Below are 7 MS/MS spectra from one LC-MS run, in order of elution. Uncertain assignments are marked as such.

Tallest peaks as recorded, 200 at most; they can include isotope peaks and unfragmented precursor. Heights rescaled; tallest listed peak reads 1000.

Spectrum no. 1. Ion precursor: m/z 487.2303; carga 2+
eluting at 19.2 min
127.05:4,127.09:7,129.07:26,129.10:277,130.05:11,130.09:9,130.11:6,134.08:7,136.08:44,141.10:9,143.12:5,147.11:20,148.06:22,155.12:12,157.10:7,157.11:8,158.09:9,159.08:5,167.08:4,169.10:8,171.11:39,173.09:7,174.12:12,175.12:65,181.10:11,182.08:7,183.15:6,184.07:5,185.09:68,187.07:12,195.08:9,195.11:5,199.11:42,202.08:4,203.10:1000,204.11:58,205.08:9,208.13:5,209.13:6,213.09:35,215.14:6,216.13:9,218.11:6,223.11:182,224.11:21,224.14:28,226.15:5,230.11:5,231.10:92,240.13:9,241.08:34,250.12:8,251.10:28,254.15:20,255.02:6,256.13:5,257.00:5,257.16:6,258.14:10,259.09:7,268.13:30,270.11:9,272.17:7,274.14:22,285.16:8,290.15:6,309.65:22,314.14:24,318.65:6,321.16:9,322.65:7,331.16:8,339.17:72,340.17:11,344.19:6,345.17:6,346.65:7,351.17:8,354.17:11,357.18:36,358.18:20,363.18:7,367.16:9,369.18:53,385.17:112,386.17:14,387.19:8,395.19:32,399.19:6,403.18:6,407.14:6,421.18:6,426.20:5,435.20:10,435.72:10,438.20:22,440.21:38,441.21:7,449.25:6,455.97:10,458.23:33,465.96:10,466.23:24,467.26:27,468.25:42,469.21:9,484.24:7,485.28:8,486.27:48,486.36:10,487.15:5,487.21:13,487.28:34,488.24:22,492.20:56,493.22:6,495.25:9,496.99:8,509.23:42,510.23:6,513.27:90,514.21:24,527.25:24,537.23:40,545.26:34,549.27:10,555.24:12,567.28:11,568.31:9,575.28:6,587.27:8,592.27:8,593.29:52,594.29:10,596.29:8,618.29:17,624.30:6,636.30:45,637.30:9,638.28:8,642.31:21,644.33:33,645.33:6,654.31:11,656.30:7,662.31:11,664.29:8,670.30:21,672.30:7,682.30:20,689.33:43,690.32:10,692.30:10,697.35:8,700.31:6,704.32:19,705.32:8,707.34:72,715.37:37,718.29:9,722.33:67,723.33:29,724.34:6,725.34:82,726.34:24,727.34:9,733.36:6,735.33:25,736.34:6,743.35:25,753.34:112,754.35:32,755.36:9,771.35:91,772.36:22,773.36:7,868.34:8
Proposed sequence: ETPAATEAPS (45%)
Fragment assignments: 141.10 is int. PA-CO; 169.10 is int. PA; 171.11 is int. TP-CO; 173.09 is int. AT; 181.10 is int. TP-H2O; 185.09 is y2-H2O; 199.11 is int. TP; 203.10 is y2; 204.11 is y2 M+1; 213.09 is b2-H2O; 231.10 is b2; 240.13 is int. PAA; 256.13 is y3-H2O; 274.14 is y3; 385.17 is y4-H2O; 386.17 is y4-H2O M+1; 399.19 is b4; 403.18 is y4; 682.30 is b7-H2O; 700.31 is b7; 725.34 is y8-H2O; 726.34 is y8-H2O M+1; 727.34 is y8-H2O M+2; 743.35 is y8; 753.34 is b8-H2O; 754.35 is b8-H2O M+1; 771.35 is b8

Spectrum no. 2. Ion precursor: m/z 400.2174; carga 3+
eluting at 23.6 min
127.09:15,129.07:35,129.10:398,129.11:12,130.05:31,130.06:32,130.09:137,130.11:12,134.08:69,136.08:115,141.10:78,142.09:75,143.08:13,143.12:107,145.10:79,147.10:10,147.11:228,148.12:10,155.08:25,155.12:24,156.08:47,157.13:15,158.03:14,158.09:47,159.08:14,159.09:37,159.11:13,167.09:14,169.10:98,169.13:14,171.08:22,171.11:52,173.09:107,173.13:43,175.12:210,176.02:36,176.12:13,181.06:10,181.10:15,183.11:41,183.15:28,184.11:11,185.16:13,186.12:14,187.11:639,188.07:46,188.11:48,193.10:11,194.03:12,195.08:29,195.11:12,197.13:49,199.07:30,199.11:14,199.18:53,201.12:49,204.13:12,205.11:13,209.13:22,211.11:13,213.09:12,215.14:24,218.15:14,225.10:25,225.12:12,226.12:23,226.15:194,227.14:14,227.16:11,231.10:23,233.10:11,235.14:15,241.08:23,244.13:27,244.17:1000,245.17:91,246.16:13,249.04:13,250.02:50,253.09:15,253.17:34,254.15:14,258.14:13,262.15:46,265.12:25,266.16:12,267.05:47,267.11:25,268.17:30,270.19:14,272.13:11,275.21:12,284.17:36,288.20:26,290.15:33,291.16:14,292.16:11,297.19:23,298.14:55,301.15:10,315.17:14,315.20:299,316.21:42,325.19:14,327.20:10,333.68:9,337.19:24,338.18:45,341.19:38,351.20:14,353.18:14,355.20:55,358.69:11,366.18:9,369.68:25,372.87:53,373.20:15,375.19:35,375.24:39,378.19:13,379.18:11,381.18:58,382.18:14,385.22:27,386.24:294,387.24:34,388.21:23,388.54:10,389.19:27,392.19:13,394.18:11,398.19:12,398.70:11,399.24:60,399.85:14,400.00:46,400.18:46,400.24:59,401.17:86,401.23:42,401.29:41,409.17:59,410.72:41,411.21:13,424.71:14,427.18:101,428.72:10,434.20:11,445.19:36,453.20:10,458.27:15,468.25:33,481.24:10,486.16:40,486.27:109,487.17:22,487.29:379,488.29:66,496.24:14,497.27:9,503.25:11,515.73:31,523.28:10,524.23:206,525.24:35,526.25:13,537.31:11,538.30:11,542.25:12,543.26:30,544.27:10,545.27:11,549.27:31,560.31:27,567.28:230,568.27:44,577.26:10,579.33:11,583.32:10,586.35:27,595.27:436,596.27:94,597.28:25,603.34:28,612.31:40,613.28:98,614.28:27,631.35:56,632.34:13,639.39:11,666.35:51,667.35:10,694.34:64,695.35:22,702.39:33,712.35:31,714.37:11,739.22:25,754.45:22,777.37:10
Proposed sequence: EEK(+58.01)PAVTAAPK (75%)
Fragment assignments: 129.10 is y1-H2O; 130.09 is y1-NH3; 141.10 is int. PA-CO; 143.08 is int. AA; 143.12 is int. AV-CO; 145.10 is int. TA-CO; 147.11 is y1; 148.12 is y1 M+1; 155.08 is int. TA-H2O; 169.10 is int. PA; 171.11 is int. AV; 173.09 is int. TA; 173.13 is int. VT-CO; 183.11 is int. VT-H2O; 201.12 is int. VT; 226.15 is y2-H2O; 227.14 is y2-NH3; 227.16 is y2-H2O M+1; 231.10 is a2; 235.14 is y5-H2O^2+; 241.08 is b2-H2O; 244.17 is y2; 245.17 is y2 M+1; 268.17 is int. PAV; 297.19 is y3-H2O; 298.14 is b5-H2O^2+; 315.20 is y3; 316.21 is y3 M+1; 355.20 is int. K(+58.01)PA; 386.24 is y4; 387.24 is y4 M+1; 398.19 is b7-H2O^2+; 398.70 is b7-H2O^2+ M+1; 427.18 is b3-H2O; 445.19 is b3; 487.29 is y5; 488.29 is y5 M+1; 524.23 is b4-H2O; 525.24 is b4-H2O M+1; 542.25 is b4; 586.35 is y6; 595.27 is b5-H2O; 596.27 is b5-H2O M+1; 597.28 is b5-H2O M+2; 613.28 is b5; 614.28 is b5 M+1; 639.39 is y7-H2O; 694.34 is b6-H2O; 712.35 is b6; 754.45 is y8

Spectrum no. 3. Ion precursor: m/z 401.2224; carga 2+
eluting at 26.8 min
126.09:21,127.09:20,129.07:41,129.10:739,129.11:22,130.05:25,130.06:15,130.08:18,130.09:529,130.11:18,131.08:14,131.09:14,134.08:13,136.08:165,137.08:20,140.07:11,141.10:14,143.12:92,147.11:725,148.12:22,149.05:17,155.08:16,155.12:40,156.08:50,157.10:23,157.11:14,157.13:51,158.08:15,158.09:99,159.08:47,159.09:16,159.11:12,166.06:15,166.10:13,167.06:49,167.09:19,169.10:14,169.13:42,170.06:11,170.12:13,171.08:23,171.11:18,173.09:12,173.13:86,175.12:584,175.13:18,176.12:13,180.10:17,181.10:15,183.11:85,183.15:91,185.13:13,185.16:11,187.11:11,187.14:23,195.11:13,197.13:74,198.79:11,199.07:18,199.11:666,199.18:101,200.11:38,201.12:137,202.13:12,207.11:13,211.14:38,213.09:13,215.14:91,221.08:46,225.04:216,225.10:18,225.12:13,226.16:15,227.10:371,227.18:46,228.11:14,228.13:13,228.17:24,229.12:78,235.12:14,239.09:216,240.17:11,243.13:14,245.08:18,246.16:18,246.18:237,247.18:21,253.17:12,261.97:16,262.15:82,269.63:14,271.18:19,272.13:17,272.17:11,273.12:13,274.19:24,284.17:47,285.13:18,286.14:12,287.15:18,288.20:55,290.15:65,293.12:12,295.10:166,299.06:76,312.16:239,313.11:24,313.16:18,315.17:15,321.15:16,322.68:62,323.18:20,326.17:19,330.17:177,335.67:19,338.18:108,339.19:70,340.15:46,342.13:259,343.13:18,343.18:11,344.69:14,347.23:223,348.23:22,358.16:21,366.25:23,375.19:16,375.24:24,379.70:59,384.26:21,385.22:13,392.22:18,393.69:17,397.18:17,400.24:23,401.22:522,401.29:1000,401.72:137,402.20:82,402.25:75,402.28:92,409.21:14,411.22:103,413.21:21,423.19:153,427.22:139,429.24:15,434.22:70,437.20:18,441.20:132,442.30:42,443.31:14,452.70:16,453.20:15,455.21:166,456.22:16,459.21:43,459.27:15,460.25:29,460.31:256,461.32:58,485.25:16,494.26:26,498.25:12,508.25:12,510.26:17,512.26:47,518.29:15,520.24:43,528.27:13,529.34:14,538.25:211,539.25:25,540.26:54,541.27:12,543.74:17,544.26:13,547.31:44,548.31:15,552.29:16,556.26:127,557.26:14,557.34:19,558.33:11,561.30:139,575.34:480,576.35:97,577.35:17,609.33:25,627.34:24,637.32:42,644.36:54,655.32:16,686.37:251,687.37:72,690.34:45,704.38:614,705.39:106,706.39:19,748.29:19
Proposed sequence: PEDLTVK (99%)
Modified residues: none
Order not fixed by the main ion series: none
Fragment assignments: 129.10 is y1-H2O; 130.09 is y1-NH3; 131.09 is y1-NH3 M+1; 147.11 is y1; 148.12 is y1 M+1; 173.13 is int. TV-CO; 183.11 is int. TV-H2O; 187.14 is int. LT-CO; 197.13 is int. LT-H2O; 199.11 is a2; 200.11 is a2 M+1; 201.12 is int. TV; 202.13 is int. TV M+1; 215.14 is int. LT; 227.10 is b2; 228.11 is b2 M+1; 228.17 is y2-H2O; 229.12 is int. DL; 245.08 is int. ED; 246.18 is y2; 247.18 is y2 M+1; 312.16 is int. DLT-H2O; 313.16 is int. DLT-H2O M+1; 330.17 is int. DLT; 342.13 is b3; 343.13 is b3 M+1; 347.23 is y3; 348.23 is y3 M+1; 358.16 is int. EDL; 392.22 is precursor-H2O^2+; 401.22 is precursor^2+; 401.72 is precursor^2+ M+1; 427.22 is a4; 429.24 is int. DLTV; 437.20 is b4-H2O; 442.30 is y4-H2O; 443.31 is y4-H2O M+1; 455.21 is b4; 456.22 is b4 M+1; 459.21 is int. EDLT; 460.31 is y4; 461.32 is y4 M+1; 528.27 is a5; 538.25 is b5-H2O; 539.25 is b5-H2O M+1; 556.26 is b5; 557.26 is b5 M+1; 575.34 is y5; 576.35 is y5 M+1; 577.35 is y5 M+2; 627.34 is a6; 637.32 is b6-H2O; 655.32 is b6; 686.37 is y6-H2O; 687.37 is y6-H2O M+1; 704.38 is y6; 705.39 is y6 M+1; 706.39 is y6 M+2

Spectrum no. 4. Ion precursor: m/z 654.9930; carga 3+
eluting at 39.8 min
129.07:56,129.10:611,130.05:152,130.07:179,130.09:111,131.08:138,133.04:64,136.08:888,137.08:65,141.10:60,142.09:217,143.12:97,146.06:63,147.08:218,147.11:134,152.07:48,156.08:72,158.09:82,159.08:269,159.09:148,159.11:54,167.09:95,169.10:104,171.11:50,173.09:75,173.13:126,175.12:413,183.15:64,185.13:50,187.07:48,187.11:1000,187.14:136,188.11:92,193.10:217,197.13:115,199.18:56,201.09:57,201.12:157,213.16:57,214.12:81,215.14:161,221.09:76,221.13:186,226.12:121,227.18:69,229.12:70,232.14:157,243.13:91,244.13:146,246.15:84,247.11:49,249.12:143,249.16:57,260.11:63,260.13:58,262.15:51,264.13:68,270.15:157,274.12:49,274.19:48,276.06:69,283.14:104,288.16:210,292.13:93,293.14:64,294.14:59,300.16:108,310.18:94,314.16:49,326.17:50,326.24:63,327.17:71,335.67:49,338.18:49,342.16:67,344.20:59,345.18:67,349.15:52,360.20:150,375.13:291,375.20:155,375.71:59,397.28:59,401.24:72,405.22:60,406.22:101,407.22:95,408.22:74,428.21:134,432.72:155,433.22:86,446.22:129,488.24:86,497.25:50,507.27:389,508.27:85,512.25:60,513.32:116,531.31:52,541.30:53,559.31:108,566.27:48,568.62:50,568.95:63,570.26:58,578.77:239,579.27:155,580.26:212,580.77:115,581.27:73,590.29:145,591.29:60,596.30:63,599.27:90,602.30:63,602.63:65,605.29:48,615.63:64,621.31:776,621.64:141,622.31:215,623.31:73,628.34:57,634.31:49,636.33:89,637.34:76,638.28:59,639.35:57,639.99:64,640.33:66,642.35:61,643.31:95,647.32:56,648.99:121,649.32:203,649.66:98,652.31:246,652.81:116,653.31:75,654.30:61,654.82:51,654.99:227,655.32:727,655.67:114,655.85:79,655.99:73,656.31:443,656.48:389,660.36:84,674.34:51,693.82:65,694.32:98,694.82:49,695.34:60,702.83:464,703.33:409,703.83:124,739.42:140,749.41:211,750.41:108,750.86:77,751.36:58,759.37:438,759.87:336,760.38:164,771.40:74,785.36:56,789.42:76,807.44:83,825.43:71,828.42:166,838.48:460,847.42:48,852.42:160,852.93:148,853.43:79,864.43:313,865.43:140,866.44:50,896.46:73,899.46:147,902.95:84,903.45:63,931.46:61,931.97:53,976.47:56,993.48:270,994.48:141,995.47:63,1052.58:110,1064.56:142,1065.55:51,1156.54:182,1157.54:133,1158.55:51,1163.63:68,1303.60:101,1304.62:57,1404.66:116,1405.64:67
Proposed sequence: TGTK(+58.01)ITFYEDKNFQGR (75%)
Fragment assignments: 131.08 is a2; 136.08 is imm Y; 137.08 is imm Y M+1; 158.09 is y1-NH3; 159.08 is b2; 175.12 is y1; 187.14 is int. IT-CO; 197.13 is int. IT-H2O; 215.14 is int. IT; 221.13 is int. TF-CO; 232.14 is y2; 244.13 is int. DK; 249.12 is int. TF; 260.13 is b3; 270.15 is int. TK(+58.01)-H2O; 288.16 is int. TK(+58.01); 327.17 is int. GTK(+58.01)-H2O; 345.18 is int. GTK(+58.01); 360.20 is y3; 375.20 is y6^2+; 375.71 is y6^2+ M+1; 401.24 is int. TK(+58.01)I; 428.21 is b4-H2O; 432.72 is y7^2+; 433.22 is y7^2+ M+1; 488.24 is y8-H2O^2+; 507.27 is y4; 508.27 is y4 M+1; 541.30 is b5-H2O; 559.31 is b5; 568.62 is y13^3+; 568.95 is y13^3+ M+1; 570.26 is y9-NH3^2+; 578.77 is y9^2+; 579.27 is y9^2+ M+1; 599.27 is b10-NH3^2+; 602.30 is y14^3+; 602.63 is y14^3+ M+1; 621.31 is y5; 622.31 is y5 M+1; 648.99 is precursor-H2O^3+; 649.32 is precursor-NH3^3+; 649.66 is precursor-NH3^3+ M+1; 652.31 is y10^2+; 652.81 is y10^2+ M+1; 653.31 is y10^2+ M+2; 654.99 is precursor^3+; 660.36 is b6; 693.82 is y11-H2O^2+; 694.32 is y11-NH3^2+; 694.82 is y11-NH3^2+ M+1; 702.83 is y11^2+; 703.33 is y11^2+ M+1; 703.83 is y11^2+ M+2; 749.41 is y6; 750.41 is y6 M+1; 750.86 is y12-NH3^2+; 751.36 is y12-NH3^2+ M+1; 759.37 is y12^2+; 759.87 is y12^2+ M+1; 760.38 is y12^2+ M+2; 789.42 is b7-H2O; 852.42 is y13^2+; 852.93 is y13^2+ M+1; 853.43 is y13^2+ M+2; 864.43 is y7; 865.43 is y7 M+1; 866.44 is y7 M+2; 902.95 is y14^2+; 903.45 is y14^2+ M+1; 931.46 is y15^2+; 993.48 is y8; 994.48 is y8 M+1; 995.47 is y8 M+2; 1156.54 is y9; 1157.54 is y9 M+1; 1158.55 is y9 M+2; 1303.60 is y10; 1404.66 is y11

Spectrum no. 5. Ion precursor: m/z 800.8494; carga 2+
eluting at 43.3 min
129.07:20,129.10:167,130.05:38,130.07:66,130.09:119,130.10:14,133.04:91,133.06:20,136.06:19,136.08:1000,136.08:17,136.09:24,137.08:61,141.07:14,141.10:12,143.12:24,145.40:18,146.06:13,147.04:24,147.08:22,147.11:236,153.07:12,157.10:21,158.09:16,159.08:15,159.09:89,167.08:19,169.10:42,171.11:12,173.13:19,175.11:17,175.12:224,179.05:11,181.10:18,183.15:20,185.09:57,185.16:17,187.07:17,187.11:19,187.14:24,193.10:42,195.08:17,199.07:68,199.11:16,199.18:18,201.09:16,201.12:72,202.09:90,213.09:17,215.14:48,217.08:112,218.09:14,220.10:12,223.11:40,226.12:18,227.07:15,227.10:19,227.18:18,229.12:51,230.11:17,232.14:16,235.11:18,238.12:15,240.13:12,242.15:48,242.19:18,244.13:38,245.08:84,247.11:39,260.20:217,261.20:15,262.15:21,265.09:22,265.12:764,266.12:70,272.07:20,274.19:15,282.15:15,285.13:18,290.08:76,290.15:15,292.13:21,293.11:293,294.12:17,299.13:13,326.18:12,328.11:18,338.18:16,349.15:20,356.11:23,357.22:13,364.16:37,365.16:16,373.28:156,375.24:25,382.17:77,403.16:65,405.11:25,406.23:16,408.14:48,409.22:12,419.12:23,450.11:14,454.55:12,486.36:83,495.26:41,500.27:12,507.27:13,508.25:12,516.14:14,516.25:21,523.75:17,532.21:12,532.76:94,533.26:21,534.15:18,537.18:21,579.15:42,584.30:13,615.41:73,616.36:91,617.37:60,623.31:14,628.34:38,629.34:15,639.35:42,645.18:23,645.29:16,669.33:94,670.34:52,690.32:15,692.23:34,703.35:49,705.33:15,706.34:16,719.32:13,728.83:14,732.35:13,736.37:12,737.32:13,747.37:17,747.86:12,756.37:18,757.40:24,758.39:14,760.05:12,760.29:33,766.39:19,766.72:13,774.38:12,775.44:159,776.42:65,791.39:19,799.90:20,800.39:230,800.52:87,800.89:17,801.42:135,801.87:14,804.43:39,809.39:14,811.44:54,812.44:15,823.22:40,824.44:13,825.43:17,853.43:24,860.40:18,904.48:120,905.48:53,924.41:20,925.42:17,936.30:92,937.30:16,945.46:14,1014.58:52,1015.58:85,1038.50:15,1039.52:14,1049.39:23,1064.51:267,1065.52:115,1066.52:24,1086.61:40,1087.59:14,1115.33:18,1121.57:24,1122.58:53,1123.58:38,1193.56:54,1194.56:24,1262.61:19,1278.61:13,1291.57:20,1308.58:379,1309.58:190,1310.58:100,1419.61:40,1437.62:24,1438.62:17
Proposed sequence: YEN(+0.98)EC(+57.02)EC(+57.02)Q(+0.98)LLLK (99%)
Modified residues: deamidation on N3, carbamidomethylation on C5, carbamidomethylation on C7 and deamidation on Q8
Source protein: Filensin (BFSP1, Q12934)
Order not fixed by the main ion series: none
Fragment assignments: 129.10 is y1-H2O; 130.09 is y1-NH3; 133.04 is imm C(cam); 136.08 is imm Y; 137.08 is imm Y M+1; 147.11 is y1; 199.18 is int. LL-CO; 217.08 is int. EN(+0.98)-CO; 218.09 is int. EN(+0.98)-CO M+1; 227.07 is int. EN(+0.98)-H2O; 227.18 is int. LL; 242.19 is y2-H2O; 245.08 is int. EN(+0.98); 260.20 is y2; 261.20 is y2 M+1; 265.12 is a2; 266.12 is a2 M+1; 272.07 is int. EC(+57.02)-H2O; 290.08 is int. EC(+57.02); 293.11 is b2; 294.12 is b2 M+1; 373.28 is y3; 403.16 is int. C(+57.02)Q(+0.98)L; 405.11 is int. N(+0.98)EC(+57.02); 408.14 is b3; 419.12 is int. EC(+57.02)E; 450.11 is int. C(+57.02)EC(+57.02); 486.36 is y4; 516.25 is int. C(+57.02)Q(+0.98)LL; 523.75 is y8-H2O^2+; 532.21 is int. EC(+57.02)Q(+0.98)L; 532.76 is y8^2+; 533.26 is y8^2+ M+1; 534.15 is int. EN(+0.98)EC(+57.02); 537.18 is b4; 579.15 is int. EC(+57.02)EC(+57.02); 615.41 is y5; 719.32 is y11^2+; 775.44 is y6; 904.48 is y7; 905.48 is y7 M+1; 1064.51 is y8; 1065.52 is y8 M+1; 1066.52 is y8 M+2; 1115.33 is b8; 1193.56 is y9; 1194.56 is y9 M+1; 1308.58 is y10; 1309.58 is y10 M+1; 1310.58 is y10 M+2; 1419.61 is y11-H2O; 1437.62 is y11; 1438.62 is y11 M+1

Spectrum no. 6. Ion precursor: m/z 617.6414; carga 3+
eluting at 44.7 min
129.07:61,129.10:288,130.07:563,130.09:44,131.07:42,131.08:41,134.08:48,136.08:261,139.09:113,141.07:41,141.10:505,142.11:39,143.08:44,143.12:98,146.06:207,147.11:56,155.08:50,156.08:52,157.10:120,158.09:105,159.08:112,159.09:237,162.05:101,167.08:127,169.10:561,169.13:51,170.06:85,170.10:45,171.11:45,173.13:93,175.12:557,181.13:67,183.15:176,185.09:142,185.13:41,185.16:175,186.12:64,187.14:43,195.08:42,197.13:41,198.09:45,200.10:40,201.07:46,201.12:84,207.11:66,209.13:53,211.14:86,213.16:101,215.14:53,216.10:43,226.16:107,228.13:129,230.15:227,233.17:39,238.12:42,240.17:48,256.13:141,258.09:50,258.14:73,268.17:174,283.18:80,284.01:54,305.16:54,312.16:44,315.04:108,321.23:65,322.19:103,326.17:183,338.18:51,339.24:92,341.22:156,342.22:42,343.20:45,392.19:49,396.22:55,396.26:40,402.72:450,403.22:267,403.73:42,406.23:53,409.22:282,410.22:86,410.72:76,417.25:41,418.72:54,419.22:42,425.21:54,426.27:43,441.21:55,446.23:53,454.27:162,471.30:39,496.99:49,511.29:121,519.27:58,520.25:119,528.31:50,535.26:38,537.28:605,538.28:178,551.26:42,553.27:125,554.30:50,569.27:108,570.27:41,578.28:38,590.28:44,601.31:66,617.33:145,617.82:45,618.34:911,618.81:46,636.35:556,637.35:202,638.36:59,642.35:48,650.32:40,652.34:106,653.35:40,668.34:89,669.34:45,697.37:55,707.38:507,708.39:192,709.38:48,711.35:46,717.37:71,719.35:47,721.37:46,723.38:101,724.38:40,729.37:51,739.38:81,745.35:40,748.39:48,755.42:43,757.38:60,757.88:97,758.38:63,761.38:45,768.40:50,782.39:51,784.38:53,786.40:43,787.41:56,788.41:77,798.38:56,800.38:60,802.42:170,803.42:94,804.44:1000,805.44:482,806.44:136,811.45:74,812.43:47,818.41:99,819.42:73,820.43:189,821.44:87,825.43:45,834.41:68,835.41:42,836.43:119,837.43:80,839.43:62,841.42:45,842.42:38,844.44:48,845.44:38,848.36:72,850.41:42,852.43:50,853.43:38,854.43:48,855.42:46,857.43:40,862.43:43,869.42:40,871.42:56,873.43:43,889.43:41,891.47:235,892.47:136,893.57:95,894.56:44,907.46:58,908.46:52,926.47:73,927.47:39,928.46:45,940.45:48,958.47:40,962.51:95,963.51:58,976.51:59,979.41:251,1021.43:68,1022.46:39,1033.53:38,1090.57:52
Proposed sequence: ARSDEGQLSP(+15.99)ATRGAYR (15%); SINHRVDASSM(+15.99)WLYR (10%)
The evidence is split between these peptides.
Fragment assignments for the leading candidate: 136.08 is imm Y; 158.09 is b3^2+; 175.12 is y1; 338.18 is y2; 392.19 is y3-NH3; 409.22 is y3; 410.22 is y3 M+1; 554.30 is y10^2+; 711.35 is y13^2+; 1090.57 is y10-NH3

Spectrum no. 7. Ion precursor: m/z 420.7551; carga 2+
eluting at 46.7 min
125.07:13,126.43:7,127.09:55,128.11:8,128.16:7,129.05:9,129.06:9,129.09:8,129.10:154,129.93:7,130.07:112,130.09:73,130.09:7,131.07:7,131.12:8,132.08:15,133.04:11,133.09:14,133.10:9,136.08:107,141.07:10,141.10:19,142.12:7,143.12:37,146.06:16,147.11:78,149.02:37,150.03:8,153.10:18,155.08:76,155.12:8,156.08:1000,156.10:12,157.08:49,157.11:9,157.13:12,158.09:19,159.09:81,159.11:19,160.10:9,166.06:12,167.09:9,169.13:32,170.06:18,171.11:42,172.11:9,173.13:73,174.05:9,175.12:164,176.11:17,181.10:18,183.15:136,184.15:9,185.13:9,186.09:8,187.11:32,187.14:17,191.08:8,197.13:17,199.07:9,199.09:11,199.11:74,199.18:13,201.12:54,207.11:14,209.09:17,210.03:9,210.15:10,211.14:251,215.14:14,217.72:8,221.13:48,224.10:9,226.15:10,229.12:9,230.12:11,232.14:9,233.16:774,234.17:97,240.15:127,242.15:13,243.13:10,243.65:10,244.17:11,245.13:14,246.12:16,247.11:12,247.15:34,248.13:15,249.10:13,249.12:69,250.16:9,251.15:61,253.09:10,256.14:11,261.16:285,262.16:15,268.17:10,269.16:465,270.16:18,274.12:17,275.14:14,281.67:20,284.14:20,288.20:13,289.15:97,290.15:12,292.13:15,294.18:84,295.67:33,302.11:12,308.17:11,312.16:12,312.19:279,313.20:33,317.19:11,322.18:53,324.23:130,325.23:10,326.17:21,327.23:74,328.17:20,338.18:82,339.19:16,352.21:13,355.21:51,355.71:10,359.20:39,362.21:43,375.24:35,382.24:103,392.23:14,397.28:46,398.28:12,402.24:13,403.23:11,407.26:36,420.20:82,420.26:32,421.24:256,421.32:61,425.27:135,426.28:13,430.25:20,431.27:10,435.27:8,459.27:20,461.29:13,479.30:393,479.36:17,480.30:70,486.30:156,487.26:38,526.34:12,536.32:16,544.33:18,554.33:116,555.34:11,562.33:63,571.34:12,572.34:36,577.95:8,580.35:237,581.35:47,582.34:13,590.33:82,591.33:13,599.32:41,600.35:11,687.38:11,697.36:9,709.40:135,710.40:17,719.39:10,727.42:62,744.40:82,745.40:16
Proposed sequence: IFTPLLH (99%)
Modified residues: none
Source protein: Glucose-6-phosphate 1-dehydrogenase (G6PD, P11413)
Order not fixed by the main ion series: none
Fragment assignments: 156.08 is y1; 157.08 is y1 M+1; 171.11 is int. TP-CO; 181.10 is int. TP-H2O; 183.15 is int. PL-CO; 184.15 is int. PL-CO M+1; 199.11 is int. TP; 211.14 is int. PL; 221.13 is int. FT-CO; 233.16 is a2; 234.17 is a2 M+1; 240.15 is y4^2+; 249.12 is int. FT; 251.15 is y2-H2O; 261.16 is b2; 262.16 is b2 M+1; 269.16 is y2; 270.16 is y2 M+1; 281.67 is y5-H2O^2+; 294.18 is int. TPL-H2O; 312.19 is int. TPL; 313.20 is int. TPL M+1; 324.23 is int. PLL; 325.23 is int. PLL M+1; 355.21 is y6-H2O^2+; 355.71 is y6-H2O^2+ M+1; 362.21 is b3; 382.24 is y3; 425.27 is int. TPLL; 426.28 is int. TPLL M+1; 431.27 is a4; 459.27 is b4; 461.29 is y4-H2O; 479.30 is y4; 480.30 is y4 M+1; 554.33 is b5-H2O; 555.34 is b5-H2O M+1; 562.33 is y5-H2O; 572.34 is b5; 580.35 is y5; 581.35 is y5 M+1; 582.34 is y5 M+2; 709.40 is y6-H2O; 710.40 is y6-H2O M+1; 727.42 is y6

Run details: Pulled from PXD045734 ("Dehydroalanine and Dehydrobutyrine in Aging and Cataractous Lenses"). Biological source: Homo sapiens. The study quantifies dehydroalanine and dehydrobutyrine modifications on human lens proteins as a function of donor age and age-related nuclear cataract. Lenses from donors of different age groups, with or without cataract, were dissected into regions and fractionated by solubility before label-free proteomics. Recorded for this sample: material: lens fiber cells; extract: urea-insoluble fraction; lens region: outer nucleus. The digestion used trypsin. MS instrument: Q Exactive | fragmentation: HCD.